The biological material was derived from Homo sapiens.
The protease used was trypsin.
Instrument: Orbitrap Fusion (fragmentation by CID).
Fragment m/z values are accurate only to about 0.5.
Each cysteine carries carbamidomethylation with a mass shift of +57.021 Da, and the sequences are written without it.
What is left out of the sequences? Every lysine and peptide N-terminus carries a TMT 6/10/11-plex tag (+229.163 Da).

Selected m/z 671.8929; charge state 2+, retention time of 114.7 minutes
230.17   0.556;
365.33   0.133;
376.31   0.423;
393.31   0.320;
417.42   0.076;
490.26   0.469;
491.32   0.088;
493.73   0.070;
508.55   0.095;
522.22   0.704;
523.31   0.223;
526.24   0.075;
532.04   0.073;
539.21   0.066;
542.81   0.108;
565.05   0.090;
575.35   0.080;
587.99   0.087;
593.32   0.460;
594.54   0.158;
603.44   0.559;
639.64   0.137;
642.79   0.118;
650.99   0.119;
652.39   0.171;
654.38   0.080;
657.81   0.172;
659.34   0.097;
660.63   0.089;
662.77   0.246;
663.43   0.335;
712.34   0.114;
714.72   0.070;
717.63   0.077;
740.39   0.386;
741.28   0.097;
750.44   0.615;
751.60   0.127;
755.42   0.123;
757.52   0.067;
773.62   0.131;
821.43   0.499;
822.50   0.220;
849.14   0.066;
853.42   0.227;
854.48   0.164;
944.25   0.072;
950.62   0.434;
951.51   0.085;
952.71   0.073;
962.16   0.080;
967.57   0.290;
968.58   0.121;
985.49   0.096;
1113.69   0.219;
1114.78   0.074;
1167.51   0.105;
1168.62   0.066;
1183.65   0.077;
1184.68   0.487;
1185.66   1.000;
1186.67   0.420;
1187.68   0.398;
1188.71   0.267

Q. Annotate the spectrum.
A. 376.31: y1 | 490.26: y2 | 603.44: y3 | 750.44: y4 | 821.43: y5 | 950.62: y6 | 393.31: b1 | 522.22: b2 | 593.32: b3 | 740.39: b4 | 853.42: b5 | 967.57: b6 | 575.35: b3-H2O | 365.33: a1 | 712.34: a4 | 662.77: prec-H2O++ | 491.32: y2 isotope | 523.31: b2 isotope | 741.28: b4 isotope | 751.60: y4 isotope | 822.50: y5 isotope | 951.51: y6 isotope | 968.58: b6 isotope

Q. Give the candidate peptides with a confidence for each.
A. YEAFLNK
Conf.: 0.99

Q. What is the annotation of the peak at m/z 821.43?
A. m/z 821.43: y5, the last 5 residues (AFLNK), charge 1+.